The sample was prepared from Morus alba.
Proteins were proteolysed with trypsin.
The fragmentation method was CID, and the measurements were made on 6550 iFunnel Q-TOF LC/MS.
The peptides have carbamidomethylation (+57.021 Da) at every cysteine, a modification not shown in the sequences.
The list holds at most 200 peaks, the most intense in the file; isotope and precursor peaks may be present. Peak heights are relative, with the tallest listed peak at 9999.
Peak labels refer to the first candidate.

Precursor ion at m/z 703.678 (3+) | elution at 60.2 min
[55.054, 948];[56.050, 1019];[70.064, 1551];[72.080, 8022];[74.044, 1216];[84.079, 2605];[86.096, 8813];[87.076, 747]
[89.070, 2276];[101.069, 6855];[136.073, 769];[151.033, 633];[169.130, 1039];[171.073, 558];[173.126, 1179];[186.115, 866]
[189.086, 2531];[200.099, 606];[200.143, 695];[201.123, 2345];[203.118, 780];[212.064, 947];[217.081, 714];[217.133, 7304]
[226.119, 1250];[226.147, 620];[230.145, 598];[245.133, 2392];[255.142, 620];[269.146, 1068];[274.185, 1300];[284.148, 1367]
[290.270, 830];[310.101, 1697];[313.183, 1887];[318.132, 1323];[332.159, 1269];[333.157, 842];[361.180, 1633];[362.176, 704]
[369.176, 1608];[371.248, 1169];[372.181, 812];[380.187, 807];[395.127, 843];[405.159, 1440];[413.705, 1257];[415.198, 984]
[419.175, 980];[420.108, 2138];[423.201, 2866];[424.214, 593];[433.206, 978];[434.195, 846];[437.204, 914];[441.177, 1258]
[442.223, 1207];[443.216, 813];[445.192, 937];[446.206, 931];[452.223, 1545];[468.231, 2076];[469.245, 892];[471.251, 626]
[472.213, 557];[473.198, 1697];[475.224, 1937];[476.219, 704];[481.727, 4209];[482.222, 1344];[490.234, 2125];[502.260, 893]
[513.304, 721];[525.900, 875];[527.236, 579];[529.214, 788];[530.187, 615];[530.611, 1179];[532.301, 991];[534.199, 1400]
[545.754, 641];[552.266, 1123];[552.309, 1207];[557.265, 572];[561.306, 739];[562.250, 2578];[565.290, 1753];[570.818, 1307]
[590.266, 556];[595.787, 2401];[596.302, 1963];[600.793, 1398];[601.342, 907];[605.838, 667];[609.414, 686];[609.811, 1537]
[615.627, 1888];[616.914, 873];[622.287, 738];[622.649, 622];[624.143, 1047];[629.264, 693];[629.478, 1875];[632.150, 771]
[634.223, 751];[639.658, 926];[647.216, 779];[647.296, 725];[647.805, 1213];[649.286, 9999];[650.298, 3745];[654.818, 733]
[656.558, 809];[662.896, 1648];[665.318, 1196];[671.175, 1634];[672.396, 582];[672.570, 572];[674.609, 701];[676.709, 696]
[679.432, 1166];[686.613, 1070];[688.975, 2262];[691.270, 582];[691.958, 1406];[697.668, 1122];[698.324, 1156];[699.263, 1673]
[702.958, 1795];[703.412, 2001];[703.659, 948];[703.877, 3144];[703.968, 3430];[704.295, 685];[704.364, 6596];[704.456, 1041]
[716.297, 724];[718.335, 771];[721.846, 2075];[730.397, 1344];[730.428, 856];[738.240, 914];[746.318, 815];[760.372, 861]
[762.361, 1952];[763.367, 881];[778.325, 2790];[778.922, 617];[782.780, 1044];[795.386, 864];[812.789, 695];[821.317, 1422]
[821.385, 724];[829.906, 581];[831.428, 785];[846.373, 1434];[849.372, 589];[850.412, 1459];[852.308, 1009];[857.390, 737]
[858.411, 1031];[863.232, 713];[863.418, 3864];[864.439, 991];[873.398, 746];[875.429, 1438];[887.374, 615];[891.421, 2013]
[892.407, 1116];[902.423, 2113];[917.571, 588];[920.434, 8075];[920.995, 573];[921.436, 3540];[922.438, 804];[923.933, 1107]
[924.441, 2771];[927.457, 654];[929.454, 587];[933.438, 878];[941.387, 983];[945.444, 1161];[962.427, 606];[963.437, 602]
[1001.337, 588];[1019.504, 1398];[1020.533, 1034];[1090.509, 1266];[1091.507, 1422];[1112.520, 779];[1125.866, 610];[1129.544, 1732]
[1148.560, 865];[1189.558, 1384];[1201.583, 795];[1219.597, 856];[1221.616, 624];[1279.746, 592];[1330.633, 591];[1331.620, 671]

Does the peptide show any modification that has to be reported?
None.

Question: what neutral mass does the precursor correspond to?
(m/z − 1.00728) × 3 = 2108.012 Da.

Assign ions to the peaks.
72.080 Imm-V, 86.096 Imm-L/I, 101.069 Imm-Q, 173.126 int IS-CO, 189.086 int ST, 201.123 int IS, 217.081 int SE, 217.133 a2, 245.133 b2, 313.183 int IAQ, 332.159 b3, 361.180 y3, 405.159 int STSE, 415.198 b4-H2O, 423.201 y8-H2O(2+), 433.206 b4, 475.224 y4, 562.250 y5, 565.290 y11-H2O(2+), 600.793 y12-H2O(2+), 609.811 y12(2+), 649.286 b6, 697.668 precursor-H2O(3+), 721.846 y14-H2O(2+), 762.361 y7, 763.367 y7+i, 778.325 b7, 795.386 y15(2+), 829.906 y16-H2O(2+), 846.373 y8-NH3, 863.418 y8, 873.398 b8-H2O, 891.421 b8, 902.423 y9-H2O, 920.434 y9, 921.436 y9+i, 922.438 y9+2i, 923.933 y18-H2O(2+), 924.441 y18-NH3(2+), 962.427 b9, 963.437 b9+i, 1019.504 y10, 1090.509 b10, 1091.507 b10+i, 1129.544 y11-H2O, 1189.558 b11, 1201.583 y12-NH3, 1330.633 b13-NH3

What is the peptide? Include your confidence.
MISTSEEIAQVGTISSNGER [very strong, 99%]